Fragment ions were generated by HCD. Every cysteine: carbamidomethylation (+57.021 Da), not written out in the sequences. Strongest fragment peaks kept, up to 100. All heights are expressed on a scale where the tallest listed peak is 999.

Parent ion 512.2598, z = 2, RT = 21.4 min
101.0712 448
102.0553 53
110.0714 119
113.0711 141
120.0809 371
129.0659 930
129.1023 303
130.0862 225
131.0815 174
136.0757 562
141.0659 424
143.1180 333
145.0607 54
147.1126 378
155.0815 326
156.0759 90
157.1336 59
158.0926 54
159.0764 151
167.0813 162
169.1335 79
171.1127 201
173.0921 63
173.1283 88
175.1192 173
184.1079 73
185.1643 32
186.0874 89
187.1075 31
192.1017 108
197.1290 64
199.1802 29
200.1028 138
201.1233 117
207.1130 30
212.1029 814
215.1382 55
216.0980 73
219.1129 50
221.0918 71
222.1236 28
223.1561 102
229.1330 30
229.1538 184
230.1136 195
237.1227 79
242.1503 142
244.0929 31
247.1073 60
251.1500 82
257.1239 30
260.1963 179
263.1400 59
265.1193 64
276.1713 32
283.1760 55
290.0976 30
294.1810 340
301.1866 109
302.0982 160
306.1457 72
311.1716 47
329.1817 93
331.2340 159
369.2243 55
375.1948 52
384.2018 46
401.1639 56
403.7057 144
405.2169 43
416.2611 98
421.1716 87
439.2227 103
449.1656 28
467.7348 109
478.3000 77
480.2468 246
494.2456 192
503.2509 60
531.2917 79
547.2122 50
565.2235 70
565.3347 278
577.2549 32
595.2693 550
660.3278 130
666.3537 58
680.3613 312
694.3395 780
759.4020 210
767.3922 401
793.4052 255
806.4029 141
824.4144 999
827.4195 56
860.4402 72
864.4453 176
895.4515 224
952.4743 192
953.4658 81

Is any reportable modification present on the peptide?
None to report.

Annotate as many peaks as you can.
y8 = 824.4144, b2 = 129.0659, a2 = 101.0712, y7 = 767.3922, y1 = 147.1126, imm. F = 120.0809, y6 = 680.3613, y1-H2O = 129.1023, y5 = 565.3347, y1-NH3 = 130.0862, y9 = 895.4515, y10 = 952.4743, y2 = 260.1963, y3 = 331.2340, y8-H2O++ = 403.7057, y8-H2O = 806.4029, b3 = 200.1028, y10-H2O++ = 467.7348, y9-H2O++ = 439.2227, internal GAG = 186.0874, internal DSFA = 421.1716, y4 = 478.3000, internal AGS = 216.0980, internal SFA = 306.1457, precursor-H2O++ = 503.2509, y7-H2O++ = 375.1948, y7++ = 384.2018, internal SDS = 290.0976, b4 = 257.1239

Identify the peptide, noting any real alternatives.
- AGAGSDSFALK - 0.99

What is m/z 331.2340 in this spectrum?
Ion: y3. m/z: 331.2340. Corresponds to the last 3 residues (ALK), charge 1+.